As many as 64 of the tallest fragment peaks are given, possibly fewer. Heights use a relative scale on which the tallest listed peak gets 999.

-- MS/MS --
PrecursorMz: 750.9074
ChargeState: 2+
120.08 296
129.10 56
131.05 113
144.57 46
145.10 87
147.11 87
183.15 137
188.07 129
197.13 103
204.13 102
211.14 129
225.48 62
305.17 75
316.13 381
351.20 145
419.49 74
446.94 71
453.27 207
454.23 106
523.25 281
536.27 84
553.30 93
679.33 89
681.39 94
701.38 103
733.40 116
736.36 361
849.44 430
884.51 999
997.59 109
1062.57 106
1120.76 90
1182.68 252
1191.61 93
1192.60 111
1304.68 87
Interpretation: VPLENVLGGVGN[Deamidated]GFK - confident
Matched intensity: 43%
Backbone bonds with an ion: 11 of 14
Protein match: Very long-chain specific acyl-CoA dehydrogenase, mitochondrial (LOC113500974, A0A7E5WBC8)
Residues: 298-312
Measured neutral mass: 1499.800 Da
Residues the ladder does not order: G9-V10, G11-N12, G13-F14
Peak annotations: 120.08: Imm-F, 129.10: y1-H2O, 147.11: y1, 197.13: b2, 351.20: y3, 454.23: PLEN internal, 523.25: y5, 536.27: b5-NH3, 553.30: b5, 679.33: y7, 701.38: y14++, 736.36: y8, 849.44: y9, 1062.57: y11, 1191.61: y12, 1304.68: y13

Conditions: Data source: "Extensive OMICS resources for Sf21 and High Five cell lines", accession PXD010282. The study's record names Spodoptera frugiperda and Trichoplusia ni. Sample details: strain: High Five; material: cells; extract: tryptic peptides, high pH reversed-phase prefractionated; method: MaxQuant Andromeda peak list, HCD FTMS. Protein cleavage by trypsin. The peak lists were processed by MaxQuant, which moves fragments of known charge to their 1+ m/z.